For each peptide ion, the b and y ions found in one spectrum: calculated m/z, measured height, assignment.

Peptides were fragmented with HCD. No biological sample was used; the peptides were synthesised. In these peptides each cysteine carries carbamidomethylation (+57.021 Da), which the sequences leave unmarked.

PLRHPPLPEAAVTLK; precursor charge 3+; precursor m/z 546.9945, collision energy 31
(147.113,190) y1
(211.144,40) b2
(252.656,30) b4(2+)
(260.197,80) y2
(301.182,420) b5(2+)
(349.708,639) b6(2+)
(361.245,120) y3
(367.245,180) b3
(406.250,799) b7(2+)
(414.745,559) y8(2+)
(454.777,40) b8(2+)
(460.313,50) y4
(504.304,739) b4
(519.298,100) b9(2+)
(519.813,70) y10(2+)
(531.350,70) y5
(554.817,140) b10(2+)
(568.340,629) y11(2+)
(590.335,300) b11(2+)
(601.357,80) b5
(602.387,160) y6
(639.870,140) b12(2+)
(690.393,140) b13(2+)
(714.920,30) y13(2+)
(731.430,140) y7
(746.935,30) b14(2+)
(771.462,30) y14(2+)
(811.494,370) b7
(828.483,999) y8
(941.567,60) y9
(1038.619,80) y10

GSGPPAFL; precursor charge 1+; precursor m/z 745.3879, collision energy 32
(202.082,20) b3
(279.170,70) y2
(299.135,230) b4
(396.188,80) b5
(447.260,210) y4
(467.225,400) b6
(544.313,999) y5
(601.334,150) y6
(614.293,270) b7

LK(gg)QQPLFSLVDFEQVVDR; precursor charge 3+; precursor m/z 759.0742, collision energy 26
(175.119,90) y1
(290.146,200) y2
(306.677,20) b4(2+)
(308.674,10) y5(2+)
(355.203,90) b5(2+)
(356.229,60) b2
(389.214,200) y3
(411.745,70) b6(2+)
(446.730,30) y7(2+)
(484.288,60) b3
(485.279,140) b7(2+)
(488.283,170) y4
(504.243,20) y8(2+)
(528.795,250) b8(2+)
(553.777,70) y9(2+)
(585.338,170) b9(2+)
(610.320,30) y10(2+)
(612.346,250) b4
(616.341,280) y5
(634.872,130) b10(2+)
(653.836,30) y11(2+)
(692.385,130) b11(2+)
(709.399,30) b5
(727.370,40) y12(2+)
(745.384,310) y6
(765.919,40) b12(2+)
(822.483,180) b6
(830.441,30) b13(2+)
(832.438,60) y14(2+)
(892.452,330) y7
(894.470,70) b14(2+)
(896.467,10) y15(2+)
(944.004,40) b15(2+)
(960.497,20) y16(2+)
(969.552,150) b7
(993.538,10) b16(2+)
(1007.479,999) y8
(1056.584,130) b8
(1106.548,579) y9
(1169.668,120) b9
(1219.632,90) y10
(1268.736,40) b10
(1306.664,130) y11
(1383.763,30) b11
(1453.732,60) y12

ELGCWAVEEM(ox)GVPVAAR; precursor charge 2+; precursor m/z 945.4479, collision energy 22
(175.119,10) y1
(317.193,20) y3
(513.314,150) y5
(612.383,30) y6
(669.404,20) y7
(717.302,10) b6
(816.371,20) b7
(945.482,999) y9
(1074.525,50) y10
(1173.593,30) y11
(1244.630,20) y12
(1377.581,50) b12

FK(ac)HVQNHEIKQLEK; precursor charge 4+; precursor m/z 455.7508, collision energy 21
(147.113,220) y1
(259.153,40) y4(2+)
(318.181,240) b2
(323.200,50) y5(2+)
(341.687,60) b5(2+)
(342.198,50) y8(3+)
(354.842,60) b8(3+)
(379.742,899) y6(2+)
(389.239,60) y3
(422.898,40) y10(3+)
(435.235,170) b10(3+)
(444.263,60) y7(2+)
(455.240,899) b3
(467.238,70) b7(2+)
(477.921,50) b11(3+)
(501.607,999) y12(3+)
(512.793,100) y8(2+)
(515.616,140) b12(3+)
(517.298,170) y4
(531.759,849) b8(2+)
(558.309,569) y13(3+)
(558.630,899) b13(3+)
(569.814,260) y9(2+)
(588.301,230) b9(2+)
(633.844,160) y10(2+)
(645.393,100) y5
(652.349,150) b10(2+)
(683.378,50) y11(2+)
(758.477,50) y6

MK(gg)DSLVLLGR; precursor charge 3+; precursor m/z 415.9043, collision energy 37
(175.119,370) y1
(229.658,10) y4(2+)
(232.140,340) y2
(345.224,739) y3
(374.186,50) b2
(458.309,999) y4
(489.213,70) b3
(557.377,240) y5
(576.245,40) b4
(689.329,140) b5
(788.397,30) b6

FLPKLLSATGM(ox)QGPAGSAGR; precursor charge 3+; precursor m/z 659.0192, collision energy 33
(175.119,70) y1
(232.140,60) y2
(261.160,180) b2
(303.178,60) y3
(308.164,210) y7(2+)
(336.675,50) y8(2+)
(358.213,20) b3
(390.210,90) y4
(447.231,430) y5
(474.222,10) y10(2+)
(518.268,220) y6
(553.256,10) y12(2+)
(599.392,40) b5
(615.321,999) y7
(672.342,979) y8
(680.868,20) b13(2+)
(712.476,100) b6
(800.401,320) y9
(857.949,70) y18(2+)
(870.545,70) b8
(947.436,10) y10
(971.592,40) b9
(1004.458,40) y11
(1028.614,100) b10
(1105.505,10) y12
(1175.649,20) b11
(1263.575,20) y14